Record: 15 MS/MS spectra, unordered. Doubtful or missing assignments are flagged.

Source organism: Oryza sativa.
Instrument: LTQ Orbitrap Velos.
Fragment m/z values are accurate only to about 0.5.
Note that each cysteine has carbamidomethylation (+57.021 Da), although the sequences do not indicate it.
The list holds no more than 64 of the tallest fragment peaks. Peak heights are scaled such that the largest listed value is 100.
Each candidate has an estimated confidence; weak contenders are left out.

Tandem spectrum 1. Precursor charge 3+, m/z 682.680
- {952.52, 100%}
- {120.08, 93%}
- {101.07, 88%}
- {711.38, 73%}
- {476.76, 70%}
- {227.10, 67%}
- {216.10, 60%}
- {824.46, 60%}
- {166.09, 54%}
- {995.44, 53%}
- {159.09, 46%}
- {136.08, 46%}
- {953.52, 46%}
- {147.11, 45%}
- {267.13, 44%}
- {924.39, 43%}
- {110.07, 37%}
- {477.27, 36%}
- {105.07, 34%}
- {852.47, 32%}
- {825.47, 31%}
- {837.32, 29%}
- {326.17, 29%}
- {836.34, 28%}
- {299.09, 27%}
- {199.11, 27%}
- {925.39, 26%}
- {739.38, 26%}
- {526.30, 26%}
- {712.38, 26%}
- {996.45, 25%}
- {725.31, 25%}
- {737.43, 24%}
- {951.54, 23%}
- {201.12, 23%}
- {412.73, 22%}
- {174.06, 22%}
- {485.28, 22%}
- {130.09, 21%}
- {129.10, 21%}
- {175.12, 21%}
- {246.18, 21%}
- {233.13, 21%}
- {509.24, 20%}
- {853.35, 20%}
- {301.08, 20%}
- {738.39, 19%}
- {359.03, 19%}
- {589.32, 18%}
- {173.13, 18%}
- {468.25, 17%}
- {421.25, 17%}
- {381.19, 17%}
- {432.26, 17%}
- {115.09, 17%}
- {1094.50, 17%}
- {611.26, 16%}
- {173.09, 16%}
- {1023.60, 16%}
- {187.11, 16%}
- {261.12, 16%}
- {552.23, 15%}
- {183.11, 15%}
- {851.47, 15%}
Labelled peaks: no ion series assigned
Shortlist: no confident match

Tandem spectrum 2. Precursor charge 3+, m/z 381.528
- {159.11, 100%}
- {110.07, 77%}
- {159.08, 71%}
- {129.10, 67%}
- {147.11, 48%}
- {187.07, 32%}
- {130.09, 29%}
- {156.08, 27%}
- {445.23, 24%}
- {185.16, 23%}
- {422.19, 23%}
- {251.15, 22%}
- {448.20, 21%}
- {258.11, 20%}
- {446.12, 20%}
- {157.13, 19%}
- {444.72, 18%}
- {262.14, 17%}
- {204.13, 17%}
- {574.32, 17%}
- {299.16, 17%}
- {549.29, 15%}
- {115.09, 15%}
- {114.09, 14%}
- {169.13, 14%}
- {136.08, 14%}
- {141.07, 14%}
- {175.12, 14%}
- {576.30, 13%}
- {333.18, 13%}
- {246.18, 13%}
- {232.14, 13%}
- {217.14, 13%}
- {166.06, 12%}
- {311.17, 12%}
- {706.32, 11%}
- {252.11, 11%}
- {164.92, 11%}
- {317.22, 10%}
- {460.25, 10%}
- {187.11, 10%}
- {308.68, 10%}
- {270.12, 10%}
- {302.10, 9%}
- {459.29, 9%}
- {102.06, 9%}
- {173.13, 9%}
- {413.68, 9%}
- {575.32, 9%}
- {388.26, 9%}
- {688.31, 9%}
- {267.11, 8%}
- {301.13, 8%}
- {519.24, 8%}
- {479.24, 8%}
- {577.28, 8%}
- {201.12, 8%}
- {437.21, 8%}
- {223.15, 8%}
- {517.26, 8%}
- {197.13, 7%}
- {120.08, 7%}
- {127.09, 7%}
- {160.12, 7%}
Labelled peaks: no ion series assigned
Shortlist: unknown

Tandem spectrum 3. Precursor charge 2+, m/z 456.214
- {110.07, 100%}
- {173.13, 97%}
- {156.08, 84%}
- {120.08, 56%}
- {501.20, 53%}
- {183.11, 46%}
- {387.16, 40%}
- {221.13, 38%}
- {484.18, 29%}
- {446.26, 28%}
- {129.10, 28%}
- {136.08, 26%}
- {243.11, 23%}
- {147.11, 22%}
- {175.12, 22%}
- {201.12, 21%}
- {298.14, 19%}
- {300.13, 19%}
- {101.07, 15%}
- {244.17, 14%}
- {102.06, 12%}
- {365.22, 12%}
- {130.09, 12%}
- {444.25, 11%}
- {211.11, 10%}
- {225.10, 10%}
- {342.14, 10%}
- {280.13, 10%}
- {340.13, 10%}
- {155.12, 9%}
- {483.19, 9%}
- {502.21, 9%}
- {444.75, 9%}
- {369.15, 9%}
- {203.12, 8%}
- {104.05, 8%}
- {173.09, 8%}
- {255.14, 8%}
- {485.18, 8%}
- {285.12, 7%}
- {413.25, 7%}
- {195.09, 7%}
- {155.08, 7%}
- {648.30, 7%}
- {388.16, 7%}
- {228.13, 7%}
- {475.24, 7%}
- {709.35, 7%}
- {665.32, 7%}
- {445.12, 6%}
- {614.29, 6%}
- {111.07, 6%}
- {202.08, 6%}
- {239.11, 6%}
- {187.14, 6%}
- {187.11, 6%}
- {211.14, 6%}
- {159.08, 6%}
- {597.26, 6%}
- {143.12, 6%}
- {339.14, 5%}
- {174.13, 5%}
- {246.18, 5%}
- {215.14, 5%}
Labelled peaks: 147.11 y1, 444.25 y4, 501.20 y5, 614.29 y6, 129.10 y1-H2O, 483.19 y5-H2O, 484.18 y5-NH3, 597.26 y6-NH3, 369.15 b4-H3PO4, 485.18 y5-NH3 iso1, 502.21 y5 iso1
Shortlist:
1. ES(ph)LGPLSK with an M+1 precursor | 0.99
Theoretical neutral mass: 909.4209 Da

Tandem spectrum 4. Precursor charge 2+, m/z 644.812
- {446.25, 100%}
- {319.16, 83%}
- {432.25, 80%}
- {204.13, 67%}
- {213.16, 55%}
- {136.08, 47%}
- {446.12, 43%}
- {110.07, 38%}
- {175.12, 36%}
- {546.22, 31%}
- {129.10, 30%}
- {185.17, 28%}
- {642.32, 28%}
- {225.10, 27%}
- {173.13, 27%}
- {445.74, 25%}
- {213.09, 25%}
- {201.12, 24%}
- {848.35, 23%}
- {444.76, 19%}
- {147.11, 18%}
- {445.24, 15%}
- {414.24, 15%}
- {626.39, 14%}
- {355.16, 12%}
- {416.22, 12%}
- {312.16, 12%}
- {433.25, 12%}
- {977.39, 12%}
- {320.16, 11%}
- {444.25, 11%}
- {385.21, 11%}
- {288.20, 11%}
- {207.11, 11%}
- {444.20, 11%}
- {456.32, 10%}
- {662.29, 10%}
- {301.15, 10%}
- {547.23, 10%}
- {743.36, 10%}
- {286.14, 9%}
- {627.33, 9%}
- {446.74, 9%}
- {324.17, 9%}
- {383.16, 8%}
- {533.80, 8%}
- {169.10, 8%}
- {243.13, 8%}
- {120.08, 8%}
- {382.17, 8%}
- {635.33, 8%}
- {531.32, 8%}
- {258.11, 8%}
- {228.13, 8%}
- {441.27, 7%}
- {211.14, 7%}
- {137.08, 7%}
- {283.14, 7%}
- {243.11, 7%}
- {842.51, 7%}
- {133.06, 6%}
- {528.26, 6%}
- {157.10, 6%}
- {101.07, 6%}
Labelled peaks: no ion series assigned
Shortlist: no peptide assigned

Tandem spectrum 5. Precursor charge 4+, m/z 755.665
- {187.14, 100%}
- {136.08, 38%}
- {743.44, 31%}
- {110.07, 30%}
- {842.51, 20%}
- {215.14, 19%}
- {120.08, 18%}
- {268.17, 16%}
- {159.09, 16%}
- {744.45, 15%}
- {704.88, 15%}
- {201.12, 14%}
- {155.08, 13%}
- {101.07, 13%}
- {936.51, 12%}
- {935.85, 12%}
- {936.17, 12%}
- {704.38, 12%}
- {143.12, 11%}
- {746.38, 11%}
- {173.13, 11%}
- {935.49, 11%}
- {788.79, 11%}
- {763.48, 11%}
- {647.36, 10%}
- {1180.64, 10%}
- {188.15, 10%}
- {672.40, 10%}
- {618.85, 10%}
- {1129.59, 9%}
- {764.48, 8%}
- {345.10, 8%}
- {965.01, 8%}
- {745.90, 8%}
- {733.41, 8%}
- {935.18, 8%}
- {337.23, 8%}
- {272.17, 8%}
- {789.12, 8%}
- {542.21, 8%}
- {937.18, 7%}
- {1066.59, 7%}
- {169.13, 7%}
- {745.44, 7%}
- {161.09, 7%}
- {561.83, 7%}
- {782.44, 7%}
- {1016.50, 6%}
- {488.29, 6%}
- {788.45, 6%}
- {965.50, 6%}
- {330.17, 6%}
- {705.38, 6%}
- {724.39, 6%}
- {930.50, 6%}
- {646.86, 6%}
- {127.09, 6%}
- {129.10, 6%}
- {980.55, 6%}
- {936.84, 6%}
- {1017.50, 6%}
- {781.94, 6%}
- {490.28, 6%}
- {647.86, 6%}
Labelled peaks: no ion series assigned
Shortlist: unidentified

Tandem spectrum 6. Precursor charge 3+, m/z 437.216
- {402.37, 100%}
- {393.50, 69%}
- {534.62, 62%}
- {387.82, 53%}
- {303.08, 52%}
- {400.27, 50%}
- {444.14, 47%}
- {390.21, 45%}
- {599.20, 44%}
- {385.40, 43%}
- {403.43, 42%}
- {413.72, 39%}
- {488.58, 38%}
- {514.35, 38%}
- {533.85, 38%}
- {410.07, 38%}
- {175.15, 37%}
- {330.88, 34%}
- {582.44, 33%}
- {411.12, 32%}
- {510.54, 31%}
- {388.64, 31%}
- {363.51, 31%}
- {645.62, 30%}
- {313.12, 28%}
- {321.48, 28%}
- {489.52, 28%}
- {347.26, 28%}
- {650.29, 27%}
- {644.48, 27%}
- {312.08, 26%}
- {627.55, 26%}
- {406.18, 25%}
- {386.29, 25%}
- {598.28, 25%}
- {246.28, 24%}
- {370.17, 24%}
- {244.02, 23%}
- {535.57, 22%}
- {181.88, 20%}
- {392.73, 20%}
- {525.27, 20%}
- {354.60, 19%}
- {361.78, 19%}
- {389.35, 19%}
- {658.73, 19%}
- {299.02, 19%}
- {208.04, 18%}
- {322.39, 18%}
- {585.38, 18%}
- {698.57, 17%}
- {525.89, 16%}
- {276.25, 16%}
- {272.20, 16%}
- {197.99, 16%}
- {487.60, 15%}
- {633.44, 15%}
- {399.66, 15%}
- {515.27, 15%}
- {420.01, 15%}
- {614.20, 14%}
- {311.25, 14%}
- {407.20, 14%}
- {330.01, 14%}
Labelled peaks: 175.15 y1, 402.37 y3, 370.17 b3, 272.20 b3-H3PO4, 303.08 y2 or b7+++
Shortlist:
1. MGT(ph)RHRSVQR with an M+2 precursor | 0.80
2. MGTRHRS(ph)VQR with an M+2 precursor | 0.20

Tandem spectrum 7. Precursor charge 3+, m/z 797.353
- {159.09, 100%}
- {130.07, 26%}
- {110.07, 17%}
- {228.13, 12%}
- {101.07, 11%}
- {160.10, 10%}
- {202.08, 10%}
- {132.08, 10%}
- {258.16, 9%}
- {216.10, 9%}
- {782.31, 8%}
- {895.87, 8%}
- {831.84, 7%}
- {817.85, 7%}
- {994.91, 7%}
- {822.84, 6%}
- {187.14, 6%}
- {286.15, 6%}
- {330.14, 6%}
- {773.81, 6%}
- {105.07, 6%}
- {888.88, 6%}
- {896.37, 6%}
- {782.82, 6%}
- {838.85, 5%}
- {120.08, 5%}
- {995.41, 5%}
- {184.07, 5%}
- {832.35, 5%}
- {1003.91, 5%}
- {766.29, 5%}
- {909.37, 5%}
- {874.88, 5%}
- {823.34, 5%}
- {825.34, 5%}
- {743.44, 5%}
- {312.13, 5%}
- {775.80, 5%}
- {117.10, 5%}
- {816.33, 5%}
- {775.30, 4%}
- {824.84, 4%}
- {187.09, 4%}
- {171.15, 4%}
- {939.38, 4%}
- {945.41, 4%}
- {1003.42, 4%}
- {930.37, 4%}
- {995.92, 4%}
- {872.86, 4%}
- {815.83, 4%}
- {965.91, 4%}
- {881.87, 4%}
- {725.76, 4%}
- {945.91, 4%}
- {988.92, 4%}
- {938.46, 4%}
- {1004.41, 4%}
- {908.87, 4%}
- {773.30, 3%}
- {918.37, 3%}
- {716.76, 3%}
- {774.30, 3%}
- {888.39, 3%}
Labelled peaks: 330.14 y3, 888.39 y8, 725.76 y12++, 782.31 y13++, 831.84 y14++, 895.87 y15++, 945.41 y16++, 988.92 y17++, 939.38 b8, 110.07 Imm-H
Shortlist:
1. HM(ox)QSVQVLDLS(ph)S(ph)NHIHGTIP with an M+1 precursor | 0.55
2. HM(ox)QSVQVLDLSS(ph)NHIHGT(ph)IP with an M+1 precursor | 0.25
3. HM(ox)QSVQVLDLS(ph)SNHIHGT(ph)IP with an M+1 precursor | 0.20

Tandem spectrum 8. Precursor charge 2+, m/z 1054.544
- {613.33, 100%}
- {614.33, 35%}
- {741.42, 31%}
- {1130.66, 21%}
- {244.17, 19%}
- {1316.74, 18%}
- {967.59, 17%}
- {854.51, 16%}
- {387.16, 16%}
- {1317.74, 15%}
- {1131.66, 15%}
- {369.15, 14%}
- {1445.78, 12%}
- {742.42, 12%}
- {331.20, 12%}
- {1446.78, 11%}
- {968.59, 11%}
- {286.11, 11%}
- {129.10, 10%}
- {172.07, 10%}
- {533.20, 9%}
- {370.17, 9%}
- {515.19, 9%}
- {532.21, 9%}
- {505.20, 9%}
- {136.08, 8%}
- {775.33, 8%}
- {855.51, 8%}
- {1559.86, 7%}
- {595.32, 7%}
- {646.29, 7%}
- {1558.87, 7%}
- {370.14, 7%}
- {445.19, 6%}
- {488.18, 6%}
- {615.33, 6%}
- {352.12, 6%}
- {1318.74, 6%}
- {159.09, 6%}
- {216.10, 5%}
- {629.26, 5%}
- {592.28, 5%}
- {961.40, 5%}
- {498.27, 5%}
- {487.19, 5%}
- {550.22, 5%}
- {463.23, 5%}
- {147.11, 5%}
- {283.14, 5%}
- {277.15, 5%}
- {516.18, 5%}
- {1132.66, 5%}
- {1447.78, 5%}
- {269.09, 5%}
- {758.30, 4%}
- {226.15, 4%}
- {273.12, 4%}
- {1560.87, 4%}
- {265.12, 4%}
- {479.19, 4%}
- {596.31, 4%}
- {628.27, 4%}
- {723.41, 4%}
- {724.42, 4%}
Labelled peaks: no ion series assigned
Shortlist: no confident match

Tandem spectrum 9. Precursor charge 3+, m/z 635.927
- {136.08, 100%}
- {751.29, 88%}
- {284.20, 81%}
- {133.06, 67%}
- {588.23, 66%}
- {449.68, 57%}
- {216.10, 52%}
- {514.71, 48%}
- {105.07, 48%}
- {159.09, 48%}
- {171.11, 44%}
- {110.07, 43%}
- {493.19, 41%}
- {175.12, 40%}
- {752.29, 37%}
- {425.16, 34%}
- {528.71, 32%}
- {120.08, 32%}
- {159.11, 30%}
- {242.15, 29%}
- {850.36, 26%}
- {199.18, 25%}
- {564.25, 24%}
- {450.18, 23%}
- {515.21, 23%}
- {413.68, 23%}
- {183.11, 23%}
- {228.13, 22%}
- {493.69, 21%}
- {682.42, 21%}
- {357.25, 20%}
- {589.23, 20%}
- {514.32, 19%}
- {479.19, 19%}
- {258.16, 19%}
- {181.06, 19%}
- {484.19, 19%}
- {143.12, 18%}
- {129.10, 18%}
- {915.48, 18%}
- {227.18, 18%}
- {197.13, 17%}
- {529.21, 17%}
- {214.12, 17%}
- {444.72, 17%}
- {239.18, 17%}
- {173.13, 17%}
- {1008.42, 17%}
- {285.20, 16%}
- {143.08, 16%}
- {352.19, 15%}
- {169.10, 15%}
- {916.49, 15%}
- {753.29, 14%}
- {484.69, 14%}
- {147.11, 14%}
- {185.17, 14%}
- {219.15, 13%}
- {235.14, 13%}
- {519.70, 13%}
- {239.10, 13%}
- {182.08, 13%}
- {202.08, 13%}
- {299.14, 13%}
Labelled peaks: no ion series assigned
Shortlist: unknown

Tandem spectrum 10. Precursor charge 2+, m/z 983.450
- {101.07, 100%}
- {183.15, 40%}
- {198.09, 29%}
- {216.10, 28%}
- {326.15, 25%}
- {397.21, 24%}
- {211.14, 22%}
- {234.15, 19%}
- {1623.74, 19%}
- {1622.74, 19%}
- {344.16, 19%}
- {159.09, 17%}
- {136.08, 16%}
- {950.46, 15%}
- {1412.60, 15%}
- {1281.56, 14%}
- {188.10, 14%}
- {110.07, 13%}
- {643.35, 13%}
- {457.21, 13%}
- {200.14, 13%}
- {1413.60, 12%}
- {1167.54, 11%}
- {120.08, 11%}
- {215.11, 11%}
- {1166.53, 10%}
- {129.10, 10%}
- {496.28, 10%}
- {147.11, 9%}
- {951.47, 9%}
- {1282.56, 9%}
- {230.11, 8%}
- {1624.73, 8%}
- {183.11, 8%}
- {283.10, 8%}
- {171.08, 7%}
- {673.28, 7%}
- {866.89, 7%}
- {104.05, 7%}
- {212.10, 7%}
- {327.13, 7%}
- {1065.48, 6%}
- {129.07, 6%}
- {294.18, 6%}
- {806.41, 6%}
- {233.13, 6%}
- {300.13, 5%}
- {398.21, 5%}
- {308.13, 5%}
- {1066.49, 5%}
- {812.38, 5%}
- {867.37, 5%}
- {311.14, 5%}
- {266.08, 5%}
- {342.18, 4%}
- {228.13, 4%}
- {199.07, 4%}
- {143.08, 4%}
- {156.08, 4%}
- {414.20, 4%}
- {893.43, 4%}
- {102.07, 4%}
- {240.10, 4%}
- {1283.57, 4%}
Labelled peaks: no ion series assigned
Shortlist: unknown

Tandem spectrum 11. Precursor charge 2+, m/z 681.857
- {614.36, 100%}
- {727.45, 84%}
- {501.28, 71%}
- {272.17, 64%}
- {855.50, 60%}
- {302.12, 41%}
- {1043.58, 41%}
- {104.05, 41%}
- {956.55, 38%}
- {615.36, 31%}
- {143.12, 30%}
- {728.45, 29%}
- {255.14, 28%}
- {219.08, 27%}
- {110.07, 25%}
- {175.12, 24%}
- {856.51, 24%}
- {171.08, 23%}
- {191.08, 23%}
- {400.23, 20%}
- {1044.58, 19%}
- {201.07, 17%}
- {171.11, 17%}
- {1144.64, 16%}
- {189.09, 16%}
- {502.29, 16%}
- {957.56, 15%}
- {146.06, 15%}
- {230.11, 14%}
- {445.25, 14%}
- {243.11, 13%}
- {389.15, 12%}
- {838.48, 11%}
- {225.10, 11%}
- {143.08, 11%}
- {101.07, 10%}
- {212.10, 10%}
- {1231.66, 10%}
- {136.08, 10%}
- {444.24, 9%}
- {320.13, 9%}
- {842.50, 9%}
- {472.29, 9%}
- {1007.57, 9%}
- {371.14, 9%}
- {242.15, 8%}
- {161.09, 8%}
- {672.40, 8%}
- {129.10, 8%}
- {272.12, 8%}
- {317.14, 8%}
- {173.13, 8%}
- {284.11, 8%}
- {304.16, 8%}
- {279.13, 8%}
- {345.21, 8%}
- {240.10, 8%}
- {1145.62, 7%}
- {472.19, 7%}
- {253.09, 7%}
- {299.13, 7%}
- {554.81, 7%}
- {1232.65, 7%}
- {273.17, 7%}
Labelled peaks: no ion series assigned
Shortlist: unknown

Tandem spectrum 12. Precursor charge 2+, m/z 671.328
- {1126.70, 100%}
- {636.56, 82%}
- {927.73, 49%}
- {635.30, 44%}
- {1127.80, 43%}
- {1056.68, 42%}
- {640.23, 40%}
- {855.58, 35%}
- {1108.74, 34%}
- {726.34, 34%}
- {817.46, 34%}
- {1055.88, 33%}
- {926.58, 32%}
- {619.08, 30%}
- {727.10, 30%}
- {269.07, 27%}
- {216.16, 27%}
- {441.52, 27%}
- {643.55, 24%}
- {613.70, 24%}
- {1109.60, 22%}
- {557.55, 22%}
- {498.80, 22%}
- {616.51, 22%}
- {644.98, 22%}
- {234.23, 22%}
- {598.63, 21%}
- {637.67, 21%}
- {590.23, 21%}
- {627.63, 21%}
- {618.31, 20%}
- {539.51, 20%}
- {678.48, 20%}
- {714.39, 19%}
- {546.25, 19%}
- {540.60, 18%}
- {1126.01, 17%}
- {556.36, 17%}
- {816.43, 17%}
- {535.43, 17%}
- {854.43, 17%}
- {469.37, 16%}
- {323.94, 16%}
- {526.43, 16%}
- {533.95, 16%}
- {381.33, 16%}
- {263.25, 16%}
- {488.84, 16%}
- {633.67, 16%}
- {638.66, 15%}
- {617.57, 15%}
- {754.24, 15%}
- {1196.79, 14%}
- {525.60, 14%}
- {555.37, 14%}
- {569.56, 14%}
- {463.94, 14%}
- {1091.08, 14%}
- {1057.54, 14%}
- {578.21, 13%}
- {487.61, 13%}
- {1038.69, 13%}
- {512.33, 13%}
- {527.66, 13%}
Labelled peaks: no ion series assigned
Shortlist: no reliable match

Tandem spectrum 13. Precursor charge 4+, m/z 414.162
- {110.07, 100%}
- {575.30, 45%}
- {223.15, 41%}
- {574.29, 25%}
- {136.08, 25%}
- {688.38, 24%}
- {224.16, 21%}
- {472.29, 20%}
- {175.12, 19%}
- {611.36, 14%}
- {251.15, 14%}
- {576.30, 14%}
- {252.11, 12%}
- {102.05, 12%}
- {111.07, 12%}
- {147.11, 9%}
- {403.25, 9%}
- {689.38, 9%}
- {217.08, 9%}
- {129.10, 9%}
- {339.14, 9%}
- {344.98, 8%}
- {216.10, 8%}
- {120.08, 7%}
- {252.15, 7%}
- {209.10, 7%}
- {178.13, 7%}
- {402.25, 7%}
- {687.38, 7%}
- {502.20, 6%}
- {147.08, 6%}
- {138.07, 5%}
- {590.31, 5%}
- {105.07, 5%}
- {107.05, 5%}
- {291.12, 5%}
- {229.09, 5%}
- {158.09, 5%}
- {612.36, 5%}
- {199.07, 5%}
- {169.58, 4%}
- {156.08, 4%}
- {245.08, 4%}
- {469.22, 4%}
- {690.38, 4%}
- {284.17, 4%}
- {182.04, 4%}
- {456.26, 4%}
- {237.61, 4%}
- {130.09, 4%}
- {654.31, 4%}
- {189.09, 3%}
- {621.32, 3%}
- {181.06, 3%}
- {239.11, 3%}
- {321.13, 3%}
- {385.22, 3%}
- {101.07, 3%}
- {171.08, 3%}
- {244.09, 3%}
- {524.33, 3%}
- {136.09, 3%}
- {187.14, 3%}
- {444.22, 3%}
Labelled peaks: 175.12 y1, 223.15 b3++, 129.10 a1, 574.29 y4 or b4, 120.08 Imm-F
Shortlist:
1. RKCEDY(ph)FGY(ph)VR with an M+1 precursor | 0.95
Theoretical neutral mass: 1651.6255 Da

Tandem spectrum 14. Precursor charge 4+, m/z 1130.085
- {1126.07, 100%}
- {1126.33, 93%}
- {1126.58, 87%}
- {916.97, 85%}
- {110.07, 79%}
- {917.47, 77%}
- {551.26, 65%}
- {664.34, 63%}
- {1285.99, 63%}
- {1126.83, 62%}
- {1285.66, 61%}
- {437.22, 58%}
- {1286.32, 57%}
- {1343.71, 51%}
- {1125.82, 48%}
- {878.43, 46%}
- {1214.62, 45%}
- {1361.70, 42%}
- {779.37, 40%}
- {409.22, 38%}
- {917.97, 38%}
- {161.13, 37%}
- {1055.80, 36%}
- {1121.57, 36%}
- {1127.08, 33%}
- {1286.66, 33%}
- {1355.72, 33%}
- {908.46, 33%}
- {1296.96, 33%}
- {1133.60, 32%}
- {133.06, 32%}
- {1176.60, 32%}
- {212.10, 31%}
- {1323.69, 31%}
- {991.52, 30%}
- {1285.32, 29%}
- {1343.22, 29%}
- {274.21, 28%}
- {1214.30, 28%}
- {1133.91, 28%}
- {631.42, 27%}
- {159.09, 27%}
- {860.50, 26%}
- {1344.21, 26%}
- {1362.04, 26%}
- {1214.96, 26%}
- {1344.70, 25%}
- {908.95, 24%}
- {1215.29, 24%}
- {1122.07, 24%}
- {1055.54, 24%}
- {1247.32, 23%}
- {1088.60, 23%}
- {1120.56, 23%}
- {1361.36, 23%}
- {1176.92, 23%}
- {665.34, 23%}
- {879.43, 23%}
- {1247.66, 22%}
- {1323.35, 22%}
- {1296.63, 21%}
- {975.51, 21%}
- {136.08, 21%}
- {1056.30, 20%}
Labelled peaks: no ion series assigned
Shortlist: unidentified

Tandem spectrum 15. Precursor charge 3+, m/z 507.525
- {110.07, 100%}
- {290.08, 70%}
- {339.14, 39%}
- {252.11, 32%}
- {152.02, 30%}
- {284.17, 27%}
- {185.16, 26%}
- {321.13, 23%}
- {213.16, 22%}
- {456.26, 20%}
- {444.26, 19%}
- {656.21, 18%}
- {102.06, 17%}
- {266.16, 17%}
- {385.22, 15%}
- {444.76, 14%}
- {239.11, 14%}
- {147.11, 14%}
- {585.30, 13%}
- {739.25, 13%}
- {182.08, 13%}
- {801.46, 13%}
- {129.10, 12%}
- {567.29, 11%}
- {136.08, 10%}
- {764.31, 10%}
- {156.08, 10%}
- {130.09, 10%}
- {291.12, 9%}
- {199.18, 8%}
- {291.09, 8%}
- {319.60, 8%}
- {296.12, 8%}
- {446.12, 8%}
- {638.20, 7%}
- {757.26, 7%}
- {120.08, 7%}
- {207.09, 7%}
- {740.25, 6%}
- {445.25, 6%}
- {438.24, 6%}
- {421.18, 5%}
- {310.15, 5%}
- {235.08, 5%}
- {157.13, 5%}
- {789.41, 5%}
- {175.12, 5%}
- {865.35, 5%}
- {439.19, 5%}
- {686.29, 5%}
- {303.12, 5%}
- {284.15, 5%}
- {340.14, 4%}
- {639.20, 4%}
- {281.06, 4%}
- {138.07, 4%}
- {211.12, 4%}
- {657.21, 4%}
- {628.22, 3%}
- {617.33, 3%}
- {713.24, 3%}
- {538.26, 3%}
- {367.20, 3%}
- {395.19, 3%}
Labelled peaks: no ion series assigned
Shortlist: not identified